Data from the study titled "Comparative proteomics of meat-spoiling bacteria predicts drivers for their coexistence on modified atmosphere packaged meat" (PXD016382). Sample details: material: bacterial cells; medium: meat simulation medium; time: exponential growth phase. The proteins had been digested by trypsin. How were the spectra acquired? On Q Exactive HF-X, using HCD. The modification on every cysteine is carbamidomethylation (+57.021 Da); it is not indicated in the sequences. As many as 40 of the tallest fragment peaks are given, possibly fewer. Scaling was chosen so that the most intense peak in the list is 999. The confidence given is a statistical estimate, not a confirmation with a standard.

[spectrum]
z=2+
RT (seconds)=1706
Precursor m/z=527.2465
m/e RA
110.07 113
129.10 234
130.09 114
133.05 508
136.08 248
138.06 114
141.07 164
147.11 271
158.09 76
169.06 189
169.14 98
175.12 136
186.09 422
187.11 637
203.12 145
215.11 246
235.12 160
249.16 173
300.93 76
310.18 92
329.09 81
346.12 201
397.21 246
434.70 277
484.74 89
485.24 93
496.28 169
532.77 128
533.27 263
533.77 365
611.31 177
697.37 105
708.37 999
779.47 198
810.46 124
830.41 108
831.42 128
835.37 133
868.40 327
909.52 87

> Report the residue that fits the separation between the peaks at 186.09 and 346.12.
The two peaks differ by 160.03; this matches cysteine (C) with carbamidomethylation, residue mass 160.03.

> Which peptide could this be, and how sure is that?
ANCPDVSYK
Estimated probability: 99%

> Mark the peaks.
708.37 (y6) | 187.11 (VS internal) | 133.05 (C(cam) immonium) | 186.09 (b2) | 868.40 (y7) | 434.70 (y7^2+) | 147.11 (y1) | 136.08 (Y immonium) | 397.21 (y3) | 215.11 (DV internal) | 129.10 (y1-H2O) | 346.12 (b3) | 169.06 (b2-NH3) | 611.31 (y5) | 496.28 (y4) | 130.09 (y1-NH3) | 310.18 (y2) | 329.09 (b3-NH3) | 158.09 (a2)

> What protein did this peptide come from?
Corrinoid adenosyltransferase (RAK27_04025, A0AAW9JQP6, Carnobacterium maltaromaticum), residues 171 to 179.

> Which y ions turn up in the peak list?
y1, y2, y3, y4, y5, y6 and y7.

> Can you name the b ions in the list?
b2 and b3.